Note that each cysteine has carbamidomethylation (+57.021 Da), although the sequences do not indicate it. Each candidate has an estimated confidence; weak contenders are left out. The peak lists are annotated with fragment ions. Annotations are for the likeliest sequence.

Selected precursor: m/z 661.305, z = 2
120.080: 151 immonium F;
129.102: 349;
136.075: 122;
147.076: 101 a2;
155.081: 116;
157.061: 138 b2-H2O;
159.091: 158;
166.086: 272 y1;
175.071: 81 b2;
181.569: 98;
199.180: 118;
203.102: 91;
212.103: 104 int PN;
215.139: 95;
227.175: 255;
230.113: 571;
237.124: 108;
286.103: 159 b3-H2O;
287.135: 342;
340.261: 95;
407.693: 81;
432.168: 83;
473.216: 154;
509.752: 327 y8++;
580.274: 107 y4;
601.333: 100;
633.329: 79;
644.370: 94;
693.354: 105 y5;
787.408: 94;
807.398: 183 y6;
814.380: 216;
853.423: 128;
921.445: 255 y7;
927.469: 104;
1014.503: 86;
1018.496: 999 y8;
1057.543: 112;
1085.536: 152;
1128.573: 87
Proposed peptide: SSEPNNLREEF (0.99)
Modified residues: none
Chemical formula: C55H84N16O22
Calculated monoisotopic mass: 1320.5946 Da
Share of listed intensity explained: 42%
Bonds covered: 7 of 10
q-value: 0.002
Source protein: Band 4.1-like protein 4B (EPB41L4B, Q9H329)
Residues: 166-176
Order not shown by the fragments: R8-E10

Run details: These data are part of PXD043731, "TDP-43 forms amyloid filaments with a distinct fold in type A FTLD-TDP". The specimen is from Homo sapiens. Cleaved with chymotrypsin. These are HCD spectra acquired on Orbitrap Eclipse.